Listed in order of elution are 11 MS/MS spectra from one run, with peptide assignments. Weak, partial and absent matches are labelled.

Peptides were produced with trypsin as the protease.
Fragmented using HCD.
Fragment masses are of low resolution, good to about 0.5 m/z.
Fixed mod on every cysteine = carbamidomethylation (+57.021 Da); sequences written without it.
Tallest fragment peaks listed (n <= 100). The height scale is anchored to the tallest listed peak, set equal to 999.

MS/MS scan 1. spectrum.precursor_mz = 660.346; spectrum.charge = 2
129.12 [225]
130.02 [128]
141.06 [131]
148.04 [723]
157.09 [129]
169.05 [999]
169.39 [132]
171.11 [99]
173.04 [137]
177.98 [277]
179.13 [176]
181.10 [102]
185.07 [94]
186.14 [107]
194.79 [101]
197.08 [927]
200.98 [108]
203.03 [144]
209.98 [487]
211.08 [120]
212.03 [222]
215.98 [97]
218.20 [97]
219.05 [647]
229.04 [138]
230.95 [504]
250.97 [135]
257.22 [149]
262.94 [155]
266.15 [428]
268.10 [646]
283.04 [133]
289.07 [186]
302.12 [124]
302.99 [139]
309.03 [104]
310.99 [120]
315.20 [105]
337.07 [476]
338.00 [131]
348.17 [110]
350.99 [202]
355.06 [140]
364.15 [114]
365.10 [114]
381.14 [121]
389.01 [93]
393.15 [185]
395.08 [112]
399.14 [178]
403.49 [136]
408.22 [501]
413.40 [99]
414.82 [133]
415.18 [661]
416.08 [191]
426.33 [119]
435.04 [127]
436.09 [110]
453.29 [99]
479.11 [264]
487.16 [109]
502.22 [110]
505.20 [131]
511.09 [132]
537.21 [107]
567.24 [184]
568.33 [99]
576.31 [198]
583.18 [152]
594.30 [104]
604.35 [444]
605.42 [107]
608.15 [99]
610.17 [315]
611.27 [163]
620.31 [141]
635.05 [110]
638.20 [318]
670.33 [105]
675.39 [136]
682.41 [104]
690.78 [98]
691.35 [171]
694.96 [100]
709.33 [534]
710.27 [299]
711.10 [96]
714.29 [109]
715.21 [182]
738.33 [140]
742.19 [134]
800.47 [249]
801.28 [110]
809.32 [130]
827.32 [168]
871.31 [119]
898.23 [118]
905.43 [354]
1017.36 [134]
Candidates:
1. TEAPPAAAPVPVAE, 0.99
Fragment annotation:
148.04: y1
203.03: a2
219.05: y2
230.95: b2
302.12: b3
381.14: b4-H2O
399.14: b4
415.18: y4
416.08: y4 isotope
567.24: b6
611.27: y6
620.31: b7-H2O
638.20: b7
682.41: y7
691.35: b8-H2O
709.33: b8
710.27: b8 isotope
905.43: b10

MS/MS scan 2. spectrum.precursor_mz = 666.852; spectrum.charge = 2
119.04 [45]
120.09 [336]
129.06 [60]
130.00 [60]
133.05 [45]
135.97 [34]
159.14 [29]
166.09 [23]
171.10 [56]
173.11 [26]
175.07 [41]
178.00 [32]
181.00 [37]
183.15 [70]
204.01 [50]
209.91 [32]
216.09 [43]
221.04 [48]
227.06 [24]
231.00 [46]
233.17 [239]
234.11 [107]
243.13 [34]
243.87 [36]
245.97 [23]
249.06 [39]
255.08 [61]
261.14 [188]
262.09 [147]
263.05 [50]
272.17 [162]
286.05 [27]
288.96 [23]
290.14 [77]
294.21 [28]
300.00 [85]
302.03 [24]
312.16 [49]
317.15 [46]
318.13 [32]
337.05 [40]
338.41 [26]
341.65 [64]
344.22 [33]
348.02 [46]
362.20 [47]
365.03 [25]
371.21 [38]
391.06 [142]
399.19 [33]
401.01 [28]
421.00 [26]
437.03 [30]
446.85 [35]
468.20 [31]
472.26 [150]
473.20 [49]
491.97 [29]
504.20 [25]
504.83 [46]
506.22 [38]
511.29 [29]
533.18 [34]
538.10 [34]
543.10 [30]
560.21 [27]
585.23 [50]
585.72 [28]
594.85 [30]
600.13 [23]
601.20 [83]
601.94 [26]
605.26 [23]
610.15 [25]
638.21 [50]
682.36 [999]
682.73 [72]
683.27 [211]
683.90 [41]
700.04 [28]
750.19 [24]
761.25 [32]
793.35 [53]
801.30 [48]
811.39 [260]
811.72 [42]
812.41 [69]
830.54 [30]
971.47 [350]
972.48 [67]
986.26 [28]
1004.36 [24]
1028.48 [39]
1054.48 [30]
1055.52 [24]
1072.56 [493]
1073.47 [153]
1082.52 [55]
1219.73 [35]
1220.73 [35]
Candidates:
1. LFTCEPITVPR, 0.99
Fragment annotation:
120.09: F immonium
175.07: y1
233.17: a2
243.13: b2-H2O
255.08: y2-NH3
261.14: b2
272.17: y2
344.22: b3-H2O
362.20: b3
371.21: y3
472.26: y4
473.20: y4 isotope
504.20: b4-H2O
601.20: y10-H2O^2
682.36: y6
811.39: y7
971.47: y8
972.48: y8 isotope
1054.48: y9-H2O
1072.56: y9
1073.47: y9 isotope

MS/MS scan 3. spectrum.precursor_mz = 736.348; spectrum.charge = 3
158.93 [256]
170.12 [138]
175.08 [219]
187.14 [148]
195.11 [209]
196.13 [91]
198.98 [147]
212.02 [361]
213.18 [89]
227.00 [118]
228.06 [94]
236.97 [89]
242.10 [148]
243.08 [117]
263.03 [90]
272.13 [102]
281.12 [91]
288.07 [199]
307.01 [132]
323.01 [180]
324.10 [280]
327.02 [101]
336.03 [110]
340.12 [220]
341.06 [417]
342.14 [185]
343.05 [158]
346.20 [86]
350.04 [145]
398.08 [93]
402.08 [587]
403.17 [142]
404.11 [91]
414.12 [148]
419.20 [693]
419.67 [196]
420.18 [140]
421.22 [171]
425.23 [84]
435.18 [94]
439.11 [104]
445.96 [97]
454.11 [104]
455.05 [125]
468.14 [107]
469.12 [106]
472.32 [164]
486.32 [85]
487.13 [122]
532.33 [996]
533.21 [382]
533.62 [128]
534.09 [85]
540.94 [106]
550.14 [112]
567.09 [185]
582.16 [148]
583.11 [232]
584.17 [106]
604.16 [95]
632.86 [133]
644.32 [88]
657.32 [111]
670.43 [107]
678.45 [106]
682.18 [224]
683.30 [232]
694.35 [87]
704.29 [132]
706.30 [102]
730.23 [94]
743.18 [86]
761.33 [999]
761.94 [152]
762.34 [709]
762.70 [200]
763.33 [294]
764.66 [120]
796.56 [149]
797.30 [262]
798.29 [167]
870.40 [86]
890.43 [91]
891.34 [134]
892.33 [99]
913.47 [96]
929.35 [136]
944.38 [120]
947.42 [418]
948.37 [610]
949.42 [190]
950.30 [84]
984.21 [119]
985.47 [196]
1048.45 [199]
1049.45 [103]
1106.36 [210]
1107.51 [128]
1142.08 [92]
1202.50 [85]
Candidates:
1. NPELQ[Deamidated]VDFGTGTGEGGDIPFR, 0.65
2. N[Deamidated]PELQVDFGTGTGEGGDIPFR, 0.20
3. other, 0.15
Fragment annotation (first sequence):
175.08: y1
212.02: b2
324.10: b3-NH3 or y5^2
341.06: b3
419.20: y3
454.11: b4
532.33: y4
533.21: y4 isotope
682.18: b6
704.29: y6
761.33: y7
797.30: b7
798.29: b7 isotope
890.43: y8
929.35: y9-H2O
944.38: b8
947.42: y9
1048.45: y10
1049.45: y10 isotope

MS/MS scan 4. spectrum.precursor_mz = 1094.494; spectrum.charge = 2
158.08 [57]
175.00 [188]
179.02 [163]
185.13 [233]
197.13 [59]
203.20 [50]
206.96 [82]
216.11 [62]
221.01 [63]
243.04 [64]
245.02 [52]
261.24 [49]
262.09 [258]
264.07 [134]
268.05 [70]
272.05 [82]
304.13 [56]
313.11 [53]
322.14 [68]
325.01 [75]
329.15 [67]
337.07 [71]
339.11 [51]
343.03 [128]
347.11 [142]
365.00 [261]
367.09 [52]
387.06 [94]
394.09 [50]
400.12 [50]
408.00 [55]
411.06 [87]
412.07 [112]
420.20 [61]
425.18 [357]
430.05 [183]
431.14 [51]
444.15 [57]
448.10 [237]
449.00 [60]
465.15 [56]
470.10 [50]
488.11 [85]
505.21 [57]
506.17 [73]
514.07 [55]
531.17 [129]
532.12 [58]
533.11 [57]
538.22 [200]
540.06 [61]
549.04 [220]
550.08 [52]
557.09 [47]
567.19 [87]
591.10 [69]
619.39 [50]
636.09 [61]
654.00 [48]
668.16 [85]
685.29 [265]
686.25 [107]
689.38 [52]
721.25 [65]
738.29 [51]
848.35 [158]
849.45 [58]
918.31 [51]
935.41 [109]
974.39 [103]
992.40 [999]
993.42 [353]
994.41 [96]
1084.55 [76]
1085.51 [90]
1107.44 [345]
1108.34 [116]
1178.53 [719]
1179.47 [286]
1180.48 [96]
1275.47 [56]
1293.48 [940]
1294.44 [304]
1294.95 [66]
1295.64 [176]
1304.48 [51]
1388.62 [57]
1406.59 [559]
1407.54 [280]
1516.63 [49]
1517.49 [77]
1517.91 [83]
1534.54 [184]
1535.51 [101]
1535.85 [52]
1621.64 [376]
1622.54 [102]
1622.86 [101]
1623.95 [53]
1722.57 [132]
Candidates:
1. [Carbamyl]-YGTTTSQLDADGSYFLYSR, 0.70
2. other, 0.30
Fragment annotation:
158.08: y1-NH3
175.00: y1
179.02: a1
206.96: b1
245.02: y2-NH3
262.09: y2
264.07: b2
337.07: a3
347.11: b3-H2O
365.00: b3
425.18: y3
448.10: b4-H2O
449.00: b4-H2O isotope
538.22: y4
549.04: b5-H2O
550.08: b5-H2O isotope
567.19: b5
636.09: b6-H2O
685.29: y5
686.25: y5 isotope
848.35: y6
849.45: y6 isotope
918.31: y7-NH3
935.41: y7
974.39: y8-H2O
992.40: y8
993.42: y8 isotope
1085.51: precursor-H2O^2
1107.44: y9
1108.34: y9 isotope
1178.53: y10
1179.47: y10 isotope
1275.47: y11-H2O
1293.48: y11
1294.44: y11 isotope
1388.62: y12-H2O
1406.59: y12
1407.54: y12 isotope
1516.63: y13-H2O
1534.54: y13
1535.51: y13 isotope
1621.64: y14
1622.54: y14 isotope

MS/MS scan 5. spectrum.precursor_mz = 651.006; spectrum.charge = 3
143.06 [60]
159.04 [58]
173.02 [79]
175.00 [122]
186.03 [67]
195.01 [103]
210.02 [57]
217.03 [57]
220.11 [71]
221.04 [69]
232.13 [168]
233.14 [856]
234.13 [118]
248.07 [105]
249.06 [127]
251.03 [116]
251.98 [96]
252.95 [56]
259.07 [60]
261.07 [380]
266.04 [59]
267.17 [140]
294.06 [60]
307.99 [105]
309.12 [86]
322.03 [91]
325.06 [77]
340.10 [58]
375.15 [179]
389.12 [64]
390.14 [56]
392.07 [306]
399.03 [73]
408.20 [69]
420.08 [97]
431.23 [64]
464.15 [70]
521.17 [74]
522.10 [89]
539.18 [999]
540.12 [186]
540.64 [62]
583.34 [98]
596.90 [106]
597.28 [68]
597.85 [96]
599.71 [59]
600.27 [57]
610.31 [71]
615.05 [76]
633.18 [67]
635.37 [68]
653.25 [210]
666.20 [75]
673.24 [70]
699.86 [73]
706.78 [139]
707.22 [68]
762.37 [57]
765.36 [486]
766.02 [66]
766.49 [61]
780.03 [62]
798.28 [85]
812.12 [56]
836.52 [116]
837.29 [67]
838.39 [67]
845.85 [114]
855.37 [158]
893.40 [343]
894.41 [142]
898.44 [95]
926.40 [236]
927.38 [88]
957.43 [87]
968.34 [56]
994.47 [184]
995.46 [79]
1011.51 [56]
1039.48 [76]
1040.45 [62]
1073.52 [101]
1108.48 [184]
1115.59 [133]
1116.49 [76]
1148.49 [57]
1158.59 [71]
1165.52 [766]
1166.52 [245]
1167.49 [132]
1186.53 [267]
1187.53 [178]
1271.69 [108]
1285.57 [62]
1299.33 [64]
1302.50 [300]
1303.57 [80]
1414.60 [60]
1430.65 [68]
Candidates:
1. LFFIQHGNTGAILFCGR, 0.99
Fragment annotation:
175.00: y1
232.13: y2
233.14: a2
261.07: b2
375.15: y3-NH3
392.07: y3
408.20: b3
522.10: y4-NH3
539.18: y4
540.12: y4 isotope
583.34: y11^2
706.78: b13^2 or y13-H2O^2
765.36: y6
836.52: y7
845.85: y15^2
893.40: y8
894.41: y8 isotope
957.43: b8
994.47: y9
995.46: y9 isotope
1108.48: y10
1115.59: b10
1116.49: b10 isotope
1148.49: y11-NH3
1165.52: y11
1166.52: y11 isotope
1186.53: b11
1187.53: b11 isotope
1285.57: y12-NH3
1302.50: y12
1303.57: y12 isotope
1430.65: y13

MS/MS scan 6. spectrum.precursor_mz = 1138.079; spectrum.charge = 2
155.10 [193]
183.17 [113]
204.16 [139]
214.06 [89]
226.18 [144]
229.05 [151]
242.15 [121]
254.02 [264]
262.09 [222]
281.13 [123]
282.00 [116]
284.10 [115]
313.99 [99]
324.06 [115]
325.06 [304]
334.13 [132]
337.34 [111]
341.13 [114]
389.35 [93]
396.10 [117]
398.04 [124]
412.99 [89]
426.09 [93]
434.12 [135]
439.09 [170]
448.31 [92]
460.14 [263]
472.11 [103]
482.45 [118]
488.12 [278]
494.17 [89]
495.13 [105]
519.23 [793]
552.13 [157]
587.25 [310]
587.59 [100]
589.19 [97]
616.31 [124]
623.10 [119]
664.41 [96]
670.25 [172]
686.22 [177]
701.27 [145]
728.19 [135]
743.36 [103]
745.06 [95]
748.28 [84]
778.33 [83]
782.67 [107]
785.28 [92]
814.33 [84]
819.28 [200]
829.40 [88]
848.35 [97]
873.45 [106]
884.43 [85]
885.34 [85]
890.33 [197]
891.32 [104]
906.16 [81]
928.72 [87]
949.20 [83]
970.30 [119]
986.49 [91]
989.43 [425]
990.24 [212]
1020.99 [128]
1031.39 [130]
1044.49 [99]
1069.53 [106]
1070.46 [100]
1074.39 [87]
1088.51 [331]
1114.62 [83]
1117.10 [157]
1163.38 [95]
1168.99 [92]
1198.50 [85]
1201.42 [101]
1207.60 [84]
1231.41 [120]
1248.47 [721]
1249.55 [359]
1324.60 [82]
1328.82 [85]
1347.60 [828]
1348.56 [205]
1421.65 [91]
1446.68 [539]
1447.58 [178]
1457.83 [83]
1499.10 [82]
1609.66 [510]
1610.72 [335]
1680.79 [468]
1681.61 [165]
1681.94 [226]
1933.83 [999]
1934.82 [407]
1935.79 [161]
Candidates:
1. [Carbamyl]-GLKPGVAYVVCVVAANDAGESR, 0.80
2. other, 0.20
Fragment annotation:
214.06: b2
262.09: y2
324.06: b3-H2O
325.06: b3-NH3
439.09: b4
448.31: y4
519.23: y5
748.28: y7
819.28: y8
829.40: b8
890.33: y9
891.32: y9 isotope
989.43: y10
990.24: y10 isotope
1088.51: y11
1248.47: y12
1249.55: y12 isotope
1347.60: y13
1348.56: y13 isotope
1446.68: y14
1447.58: y14 isotope
1609.66: y15
1610.72: y15 isotope
1680.79: y16
1681.61: y16 isotope
1933.83: y19
1934.82: y19 isotope

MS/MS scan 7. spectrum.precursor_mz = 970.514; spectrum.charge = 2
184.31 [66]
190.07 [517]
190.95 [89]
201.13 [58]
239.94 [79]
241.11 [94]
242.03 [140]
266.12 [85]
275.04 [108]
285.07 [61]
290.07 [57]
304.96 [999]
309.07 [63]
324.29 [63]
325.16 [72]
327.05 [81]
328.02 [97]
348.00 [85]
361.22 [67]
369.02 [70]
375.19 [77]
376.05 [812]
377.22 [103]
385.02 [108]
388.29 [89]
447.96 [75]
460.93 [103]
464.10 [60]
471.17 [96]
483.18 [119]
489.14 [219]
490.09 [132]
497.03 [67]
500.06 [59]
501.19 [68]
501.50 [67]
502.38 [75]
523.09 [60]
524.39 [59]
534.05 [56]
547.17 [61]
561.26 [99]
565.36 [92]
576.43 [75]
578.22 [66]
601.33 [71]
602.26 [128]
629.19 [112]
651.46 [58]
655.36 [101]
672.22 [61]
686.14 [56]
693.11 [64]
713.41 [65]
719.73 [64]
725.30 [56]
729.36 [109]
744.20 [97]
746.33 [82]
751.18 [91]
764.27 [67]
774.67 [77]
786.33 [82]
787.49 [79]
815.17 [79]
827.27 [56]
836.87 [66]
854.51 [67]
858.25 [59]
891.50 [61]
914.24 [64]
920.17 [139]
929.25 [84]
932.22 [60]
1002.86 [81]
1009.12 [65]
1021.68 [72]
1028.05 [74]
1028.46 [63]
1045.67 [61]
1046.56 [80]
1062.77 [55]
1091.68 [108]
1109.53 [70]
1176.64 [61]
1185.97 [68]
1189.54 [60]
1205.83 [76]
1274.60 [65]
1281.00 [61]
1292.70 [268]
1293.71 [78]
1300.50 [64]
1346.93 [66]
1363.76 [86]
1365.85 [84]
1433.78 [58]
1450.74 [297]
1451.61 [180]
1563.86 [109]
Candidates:
1. MDELSASNGTFALTLLKK as its M+1 isotope, 0.99
Fragment annotation:
275.04: y2
348.00: a3
376.05: b3
377.22: b3 isotope
388.29: y3
471.17: b4-H2O
489.14: b4
501.19: y4
602.26: y5
629.19: b6-H2O
1091.68: y10
1274.60: y12-H2O
1292.70: y12
1293.71: y12 isotope
1363.76: y13
1433.78: y14-NH3
1450.74: y14
1451.61: y14 isotope
1563.86: y15

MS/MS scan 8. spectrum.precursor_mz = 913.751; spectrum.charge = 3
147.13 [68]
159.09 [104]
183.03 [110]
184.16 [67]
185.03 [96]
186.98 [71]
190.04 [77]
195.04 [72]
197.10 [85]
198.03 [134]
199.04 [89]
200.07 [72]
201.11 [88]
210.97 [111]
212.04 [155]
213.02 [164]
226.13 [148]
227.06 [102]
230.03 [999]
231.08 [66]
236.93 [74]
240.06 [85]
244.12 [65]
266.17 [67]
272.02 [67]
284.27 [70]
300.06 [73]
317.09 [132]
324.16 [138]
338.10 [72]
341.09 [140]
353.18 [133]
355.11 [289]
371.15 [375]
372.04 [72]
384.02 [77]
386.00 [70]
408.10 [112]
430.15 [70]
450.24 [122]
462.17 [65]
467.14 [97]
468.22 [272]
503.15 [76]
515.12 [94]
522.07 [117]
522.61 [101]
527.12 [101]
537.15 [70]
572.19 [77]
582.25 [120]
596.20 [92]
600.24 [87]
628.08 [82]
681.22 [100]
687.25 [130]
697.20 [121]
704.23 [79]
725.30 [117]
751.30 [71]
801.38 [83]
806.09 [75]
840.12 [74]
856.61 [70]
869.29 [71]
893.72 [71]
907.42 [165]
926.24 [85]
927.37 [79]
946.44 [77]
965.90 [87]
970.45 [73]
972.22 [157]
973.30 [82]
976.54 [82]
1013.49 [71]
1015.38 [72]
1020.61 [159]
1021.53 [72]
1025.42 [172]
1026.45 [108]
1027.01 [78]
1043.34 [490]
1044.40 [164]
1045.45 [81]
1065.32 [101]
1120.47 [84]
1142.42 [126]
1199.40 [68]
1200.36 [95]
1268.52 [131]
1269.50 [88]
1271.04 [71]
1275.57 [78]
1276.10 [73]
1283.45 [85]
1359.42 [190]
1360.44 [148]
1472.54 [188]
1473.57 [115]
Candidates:
1. HQCTCIDGAVGCIPLCPQELSLPN, 0.98
Fragment annotation:
212.04: y2-H2O
213.02: y2-NH3
230.03: y2
266.17: b2
408.10: b3-H2O
430.15: y4
522.07: b9^2
527.12: b4
600.24: b11^2
687.25: b5
970.45: b17^2
972.22: b8
973.30: b8 isotope
1015.38: a9
1025.42: b18-H2O^2 or b9-H2O
1043.34: b9
1044.40: b9 isotope
1142.42: b10
1199.40: b11
1359.42: b12
1360.44: b12 isotope
1472.54: b13
1473.57: b13 isotope

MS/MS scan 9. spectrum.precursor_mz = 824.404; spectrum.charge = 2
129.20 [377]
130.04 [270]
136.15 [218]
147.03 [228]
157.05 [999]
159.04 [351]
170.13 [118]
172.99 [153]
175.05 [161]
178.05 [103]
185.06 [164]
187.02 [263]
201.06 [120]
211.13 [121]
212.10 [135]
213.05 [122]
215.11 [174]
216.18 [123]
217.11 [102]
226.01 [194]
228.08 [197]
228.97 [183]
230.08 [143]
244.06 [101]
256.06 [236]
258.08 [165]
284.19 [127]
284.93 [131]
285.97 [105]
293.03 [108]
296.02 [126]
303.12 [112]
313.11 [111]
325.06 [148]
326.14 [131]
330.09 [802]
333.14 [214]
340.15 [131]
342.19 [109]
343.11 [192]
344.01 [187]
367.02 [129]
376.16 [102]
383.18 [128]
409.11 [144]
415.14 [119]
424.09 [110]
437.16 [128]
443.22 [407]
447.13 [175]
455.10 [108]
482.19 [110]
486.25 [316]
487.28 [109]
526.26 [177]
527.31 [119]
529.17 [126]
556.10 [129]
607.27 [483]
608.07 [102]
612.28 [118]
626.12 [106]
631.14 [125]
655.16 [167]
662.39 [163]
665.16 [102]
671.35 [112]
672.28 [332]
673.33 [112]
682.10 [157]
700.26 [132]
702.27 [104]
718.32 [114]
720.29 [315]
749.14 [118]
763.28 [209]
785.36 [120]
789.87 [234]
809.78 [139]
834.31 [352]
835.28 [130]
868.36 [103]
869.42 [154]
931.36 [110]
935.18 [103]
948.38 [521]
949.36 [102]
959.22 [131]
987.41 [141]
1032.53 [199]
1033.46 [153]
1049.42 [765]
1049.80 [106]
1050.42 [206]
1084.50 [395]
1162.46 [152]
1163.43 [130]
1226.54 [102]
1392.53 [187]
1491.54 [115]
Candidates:
1. [Carbamyl]-IVDDLTNNLCNSVK, 0.85
2. other, 0.15
Fragment annotation:
129.20: a1 or y1-H2O
147.03: y1
157.05: b1
228.08: a2 or y2-H2O
256.06: b2
333.14: y3
343.11: a3
447.13: y4
486.25: b4
487.28: b4 isotope
607.27: y5
672.28: a6
700.26: b6
702.27: y6-H2O
720.29: y6
834.31: y7
835.28: y7 isotope
931.36: y8-NH3
948.38: y8
949.36: y8 isotope
1049.42: y9
1162.46: y10
1163.43: y10 isotope
1392.53: y12
1491.54: y13

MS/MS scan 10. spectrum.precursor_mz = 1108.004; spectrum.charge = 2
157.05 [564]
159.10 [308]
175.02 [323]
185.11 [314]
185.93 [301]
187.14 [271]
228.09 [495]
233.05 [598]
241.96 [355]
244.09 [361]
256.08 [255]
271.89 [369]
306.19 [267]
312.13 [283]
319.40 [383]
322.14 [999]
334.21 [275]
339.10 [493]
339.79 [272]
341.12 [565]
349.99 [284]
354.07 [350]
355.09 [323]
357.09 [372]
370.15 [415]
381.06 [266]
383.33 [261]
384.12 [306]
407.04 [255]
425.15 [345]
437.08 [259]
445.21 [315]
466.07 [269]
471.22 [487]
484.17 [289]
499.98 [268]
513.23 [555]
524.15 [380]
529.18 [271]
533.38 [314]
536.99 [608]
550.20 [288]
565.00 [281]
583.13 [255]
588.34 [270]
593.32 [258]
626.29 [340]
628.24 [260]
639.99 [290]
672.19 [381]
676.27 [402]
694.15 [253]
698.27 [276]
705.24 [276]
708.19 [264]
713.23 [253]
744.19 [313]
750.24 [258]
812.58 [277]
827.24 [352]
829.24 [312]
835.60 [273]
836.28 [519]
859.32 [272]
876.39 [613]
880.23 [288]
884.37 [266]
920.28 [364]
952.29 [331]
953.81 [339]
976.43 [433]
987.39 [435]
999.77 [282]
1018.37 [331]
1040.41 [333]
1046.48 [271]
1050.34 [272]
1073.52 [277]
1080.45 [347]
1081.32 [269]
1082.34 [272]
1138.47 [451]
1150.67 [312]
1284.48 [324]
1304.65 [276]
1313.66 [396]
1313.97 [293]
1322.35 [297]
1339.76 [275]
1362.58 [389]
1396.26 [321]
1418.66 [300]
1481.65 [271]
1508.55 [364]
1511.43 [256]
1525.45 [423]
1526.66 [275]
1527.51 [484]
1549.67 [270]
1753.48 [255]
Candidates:
1. [Carbamyl]-VLQELGM[Oxidation]TDAFDEAQADFR, 0.40
2. other, 0.60
Fragment annotation:
157.05: y1-H2O
175.02: y1
228.09: a2
256.08: b2
322.14: y2
384.12: b3
437.08: y3
513.23: b4
626.29: b5
836.28: y7
1046.48: b9
1284.48: y11
1508.55: b13

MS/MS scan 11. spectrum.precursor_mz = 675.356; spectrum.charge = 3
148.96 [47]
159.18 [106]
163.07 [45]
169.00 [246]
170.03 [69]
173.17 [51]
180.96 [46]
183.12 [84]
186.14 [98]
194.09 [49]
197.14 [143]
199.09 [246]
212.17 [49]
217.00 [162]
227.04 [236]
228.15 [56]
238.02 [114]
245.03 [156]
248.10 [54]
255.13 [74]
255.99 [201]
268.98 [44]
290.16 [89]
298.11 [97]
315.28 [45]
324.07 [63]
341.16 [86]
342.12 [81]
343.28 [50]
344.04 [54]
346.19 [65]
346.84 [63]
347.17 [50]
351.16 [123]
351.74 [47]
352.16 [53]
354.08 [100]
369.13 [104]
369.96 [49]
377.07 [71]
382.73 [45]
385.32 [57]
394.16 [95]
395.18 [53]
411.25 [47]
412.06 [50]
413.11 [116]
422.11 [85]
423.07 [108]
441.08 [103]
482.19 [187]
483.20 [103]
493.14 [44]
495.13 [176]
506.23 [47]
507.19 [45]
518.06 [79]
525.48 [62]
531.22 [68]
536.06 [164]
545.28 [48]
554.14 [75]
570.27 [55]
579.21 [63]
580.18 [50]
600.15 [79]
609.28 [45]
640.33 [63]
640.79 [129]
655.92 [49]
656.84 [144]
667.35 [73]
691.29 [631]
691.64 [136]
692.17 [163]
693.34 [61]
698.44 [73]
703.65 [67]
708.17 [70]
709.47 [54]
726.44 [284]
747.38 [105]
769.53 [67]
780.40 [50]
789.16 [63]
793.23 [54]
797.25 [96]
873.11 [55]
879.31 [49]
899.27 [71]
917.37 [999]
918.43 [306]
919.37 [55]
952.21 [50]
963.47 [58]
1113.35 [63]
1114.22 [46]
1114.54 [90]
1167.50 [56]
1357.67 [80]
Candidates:
1. [Carbamyl]-AAPASILPFPVPEPVTSCK, 0.85
2. other, 0.15
Fragment annotation:
186.14: b2
255.13: a3
290.16: y2-NH3
354.08: b4
377.07: y3-NH3
394.16: y3
413.11: a5
423.07: b5-H2O
441.08: b5
495.13: y4
691.29: y6
917.37: y8
918.43: y8 isotope
1357.67: y12